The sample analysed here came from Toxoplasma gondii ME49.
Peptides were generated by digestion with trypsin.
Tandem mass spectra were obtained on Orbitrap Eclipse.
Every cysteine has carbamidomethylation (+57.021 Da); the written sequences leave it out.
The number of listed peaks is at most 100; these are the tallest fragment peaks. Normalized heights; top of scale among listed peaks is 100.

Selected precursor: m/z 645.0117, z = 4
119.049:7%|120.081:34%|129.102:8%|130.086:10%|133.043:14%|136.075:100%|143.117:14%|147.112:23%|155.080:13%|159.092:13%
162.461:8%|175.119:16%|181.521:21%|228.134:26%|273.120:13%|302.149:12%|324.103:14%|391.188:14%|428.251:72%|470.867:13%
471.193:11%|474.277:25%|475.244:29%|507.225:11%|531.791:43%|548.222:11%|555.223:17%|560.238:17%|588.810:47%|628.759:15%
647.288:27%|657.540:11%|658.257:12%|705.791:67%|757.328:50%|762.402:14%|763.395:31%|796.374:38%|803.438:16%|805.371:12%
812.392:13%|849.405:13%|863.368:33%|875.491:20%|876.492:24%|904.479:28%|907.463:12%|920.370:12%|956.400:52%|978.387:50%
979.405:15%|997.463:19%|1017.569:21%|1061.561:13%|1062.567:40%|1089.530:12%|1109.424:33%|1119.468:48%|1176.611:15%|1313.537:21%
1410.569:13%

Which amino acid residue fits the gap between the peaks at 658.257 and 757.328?
A residue mass of 99.068, that of valine (V), matches the observed gap of 99.071.

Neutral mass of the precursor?
Result 2576.018 Da; calc: (m/z − 1.00728) × 4.

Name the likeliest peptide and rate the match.
FDHNSGVYSCPGFMDSEGDYHR
Certainty: near certain, 99%

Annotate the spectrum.
120.081 imm F; 133.043 imm C(cam); 136.075 imm Y; 175.119 y1; 302.149 internal-PGF; 470.867 y12 3+; 475.244 y3; 548.222 internal-PGFMD; 555.223 y9 2+; 628.759 y10 2+; 647.288 y5; 658.257 b6; 705.791 y12 2+; 757.328 b7; 863.368 y7; 978.387 y8; 1109.424 y9; 1313.537 y11; 1410.569 y12
Apparently also in the isolation window: INWLCKPVMK (2+), giving 147.112 y1; 228.134 b2; 474.277 y4; 762.402 y6; 875.491 y7; 1061.561 y8